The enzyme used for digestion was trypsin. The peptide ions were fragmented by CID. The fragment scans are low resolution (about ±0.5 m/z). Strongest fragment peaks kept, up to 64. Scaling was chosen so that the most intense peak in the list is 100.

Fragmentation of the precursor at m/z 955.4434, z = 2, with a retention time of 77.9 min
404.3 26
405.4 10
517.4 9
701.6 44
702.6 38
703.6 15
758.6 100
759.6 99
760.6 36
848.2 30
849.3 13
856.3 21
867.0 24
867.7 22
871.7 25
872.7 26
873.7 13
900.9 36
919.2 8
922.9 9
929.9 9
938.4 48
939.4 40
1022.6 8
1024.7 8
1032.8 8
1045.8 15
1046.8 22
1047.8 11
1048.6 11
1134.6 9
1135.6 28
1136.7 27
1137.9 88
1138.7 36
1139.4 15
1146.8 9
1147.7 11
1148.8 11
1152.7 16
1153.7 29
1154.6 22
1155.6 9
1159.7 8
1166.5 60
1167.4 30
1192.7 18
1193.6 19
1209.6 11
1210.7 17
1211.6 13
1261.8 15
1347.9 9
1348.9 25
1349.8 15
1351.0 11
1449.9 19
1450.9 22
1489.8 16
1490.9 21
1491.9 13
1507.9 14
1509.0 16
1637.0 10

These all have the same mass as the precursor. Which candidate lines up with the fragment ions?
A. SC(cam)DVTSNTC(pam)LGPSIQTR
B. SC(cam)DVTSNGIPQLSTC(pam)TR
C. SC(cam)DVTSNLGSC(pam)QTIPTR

A, sequence SC(cam)DVTSNTC(pam)LGPSIQTR.

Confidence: highly likely
Fragment matches:
mz,ion
758.6,y7
701.6,y6
1135.6,b10-NH3
404.3,y3
871.7,y8
1192.7,b11-NH3
1152.7,b10
1489.8,b14-NH3
1045.8,y9
1209.6,b11
405.4,y3 13C
1134.6,b10-H2O
1347.9,y12
1146.8,y10
517.4,y4
1022.6,b9-NH3